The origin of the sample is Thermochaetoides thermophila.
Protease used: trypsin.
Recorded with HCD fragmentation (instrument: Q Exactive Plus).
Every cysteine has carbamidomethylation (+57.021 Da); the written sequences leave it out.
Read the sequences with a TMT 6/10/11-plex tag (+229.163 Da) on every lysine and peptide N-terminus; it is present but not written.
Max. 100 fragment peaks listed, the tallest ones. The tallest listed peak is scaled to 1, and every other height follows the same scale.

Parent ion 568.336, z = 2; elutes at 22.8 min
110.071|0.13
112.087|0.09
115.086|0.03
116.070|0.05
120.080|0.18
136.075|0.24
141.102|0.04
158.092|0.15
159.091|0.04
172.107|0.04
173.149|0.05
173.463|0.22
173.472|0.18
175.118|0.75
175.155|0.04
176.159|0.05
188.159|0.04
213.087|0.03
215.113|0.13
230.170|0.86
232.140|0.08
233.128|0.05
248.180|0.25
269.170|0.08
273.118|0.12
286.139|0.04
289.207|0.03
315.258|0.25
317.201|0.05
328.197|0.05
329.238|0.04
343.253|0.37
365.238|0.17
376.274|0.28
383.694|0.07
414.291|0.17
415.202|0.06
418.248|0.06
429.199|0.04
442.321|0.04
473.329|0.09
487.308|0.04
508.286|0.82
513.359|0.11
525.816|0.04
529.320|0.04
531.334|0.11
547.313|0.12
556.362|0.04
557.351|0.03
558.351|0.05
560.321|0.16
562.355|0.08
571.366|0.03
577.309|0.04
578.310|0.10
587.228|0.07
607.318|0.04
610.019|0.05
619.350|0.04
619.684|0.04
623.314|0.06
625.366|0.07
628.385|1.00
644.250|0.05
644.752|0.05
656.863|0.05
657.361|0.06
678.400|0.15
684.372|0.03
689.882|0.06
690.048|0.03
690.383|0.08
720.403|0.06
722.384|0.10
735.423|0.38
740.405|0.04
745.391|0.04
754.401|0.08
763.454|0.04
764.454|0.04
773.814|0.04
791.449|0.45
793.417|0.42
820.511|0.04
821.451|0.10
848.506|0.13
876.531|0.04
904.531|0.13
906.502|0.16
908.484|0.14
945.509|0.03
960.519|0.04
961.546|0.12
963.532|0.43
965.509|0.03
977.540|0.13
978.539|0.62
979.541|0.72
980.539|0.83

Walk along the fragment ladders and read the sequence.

In neutral form, the 2+ precursor at m/z 568.336 has a mass of 1134.657 Da.

Here is the y series, read from the C-terminus and starting from water plus a proton (19.018):
y1 175.118: +156.100 = R
y2 232.140: +57.022 = G
y4 508.286: +276.146 = a gap (could be L/I + Y, in either order)
y5 623.314: +115.028 = D
y6 722.384: +99.070 = V
y7 793.417: +71.033 = A
Delta (MH+ - last y): 342.25 = L/I with the terminal +229.16

b-ion ladder, read starting at the N-terminus, from a single proton (1.007):
b1 343.253: +342.246 = L/I with the terminal +229.16
b2 414.291: +71.038 = A
b3 513.359: +99.068 = V
b4 628.385: +115.026 = D
b5 791.449: +163.064 = Y
b6 904.531: +113.082 = L/I
b7 961.546: +57.015 = G
(MH+ - H2O) less the final b ion: 156.11 = R

Match: IAVDYLGR, calculated mass 1134.660 Da. The steps do not tell L from I, so the letters chosen there are not shown by the ladders.

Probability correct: 0.99
Ions assigned: 112.087 [imm(R-NH3)] | 136.075 [imm(Y)] | 158.092 [y1-NH3] | 175.118 [y1] | 215.113 [y2-NH3] | 230.170 [cleaved tag] | 232.140 [y2] | 286.139 [int(AVD)] | 315.258 [a1] | 328.197 [y3-NH3] | 343.253 [b1] | 414.291 [b2] | 508.286 [y4] | 513.359 [b3] | 623.314 [y5] | 628.385 [b4] | 722.384 [y6] | 763.454 [a5] | 791.449 [b5] | 793.417 [y7] | 876.531 [a6] | 904.531 [b6] | 961.546 [b7]